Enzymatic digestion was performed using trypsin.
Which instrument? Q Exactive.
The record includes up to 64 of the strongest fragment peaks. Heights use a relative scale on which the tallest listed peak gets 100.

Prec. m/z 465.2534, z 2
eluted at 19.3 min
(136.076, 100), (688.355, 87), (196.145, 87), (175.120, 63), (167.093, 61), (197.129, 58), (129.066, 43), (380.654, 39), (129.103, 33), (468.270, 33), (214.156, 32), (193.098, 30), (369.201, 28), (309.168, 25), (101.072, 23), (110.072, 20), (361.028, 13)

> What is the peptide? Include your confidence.
QIGYVH[Carbamidomethyl]R
Assignment confidence: good, 90%

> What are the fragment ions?
101.07 a1, 110.07 Imm-H, 136.08 Imm-Y, 175.12 y1, 214.16 a2, 369.20 y2, 468.27 y3, 688.36 y5

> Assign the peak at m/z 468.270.
The signal at m/z 468.270 is annotated y3: the last 3 residues (VHR), charge 1+.

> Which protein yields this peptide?
Histidine-rich glycoprotein (hrg, A0A915VF08), residues 438 to 444 (not unique: other genes encoding it, 1).

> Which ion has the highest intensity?
m/z: 136.076 | Ion: Imm-Y | Description: the immonium ion of tyrosine